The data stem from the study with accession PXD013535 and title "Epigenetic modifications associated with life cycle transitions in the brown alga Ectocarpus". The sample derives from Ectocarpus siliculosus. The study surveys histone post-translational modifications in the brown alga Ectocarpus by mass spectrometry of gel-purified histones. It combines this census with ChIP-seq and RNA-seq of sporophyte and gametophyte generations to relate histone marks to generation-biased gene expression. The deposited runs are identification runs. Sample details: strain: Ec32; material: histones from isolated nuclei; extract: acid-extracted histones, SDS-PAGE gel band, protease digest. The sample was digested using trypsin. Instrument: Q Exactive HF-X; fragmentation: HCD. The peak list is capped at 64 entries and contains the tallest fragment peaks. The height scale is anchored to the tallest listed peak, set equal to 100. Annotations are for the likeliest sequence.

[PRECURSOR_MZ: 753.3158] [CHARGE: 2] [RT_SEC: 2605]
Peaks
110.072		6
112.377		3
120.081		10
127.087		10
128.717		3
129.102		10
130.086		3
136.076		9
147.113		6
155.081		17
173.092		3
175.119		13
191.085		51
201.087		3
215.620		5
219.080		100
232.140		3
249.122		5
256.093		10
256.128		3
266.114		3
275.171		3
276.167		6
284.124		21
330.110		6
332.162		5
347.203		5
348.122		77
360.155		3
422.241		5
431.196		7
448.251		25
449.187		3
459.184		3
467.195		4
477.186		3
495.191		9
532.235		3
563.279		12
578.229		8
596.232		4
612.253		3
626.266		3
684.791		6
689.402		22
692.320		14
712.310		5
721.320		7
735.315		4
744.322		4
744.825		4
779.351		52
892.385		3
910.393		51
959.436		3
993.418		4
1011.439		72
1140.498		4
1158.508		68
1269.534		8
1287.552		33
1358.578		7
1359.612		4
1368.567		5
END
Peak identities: 175.119 -> y1, 276.167 -> y2, 347.203 -> y3, 448.251 -> y4, 563.279 -> y5, 692.320 -> y6, 779.351 -> y7, 910.393 -> y8, 1011.439 -> y9, 1158.508 -> y10, 1287.552 -> y11, 1358.578 -> y12, 219.080 -> b2, 348.122 -> b3, 495.191 -> b4, 596.232 -> b5, 892.385 -> y8-H2O, 1140.498 -> y10-H2O, 1269.534 -> y11-H2O, 155.081 -> b2-CH4SO, 284.124 -> b3-CH4SO, 330.110 -> b3-H2O, 578.229 -> b5-H2O, 191.085 -> a2, 467.195 -> a4, 721.320 -> p-CH4SO^2+, 173.092 -> TA internal, 201.087 -> AE internal, 249.122 -> FT internal, 120.081 -> F immonium
What it could be: {"M(ox)AEFTMSEDTATR": "confident"}
Modifications: oxidation on M1 | Chemical formula: C60H96N16O25S2 | Precursor mass error: -0.2 ppm | Explained intensity: 80% | Bond coverage: 12 of 12 | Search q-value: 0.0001 | Protein: transketolase (Esi_0002_0327, D7FQF5) | Location: 258-270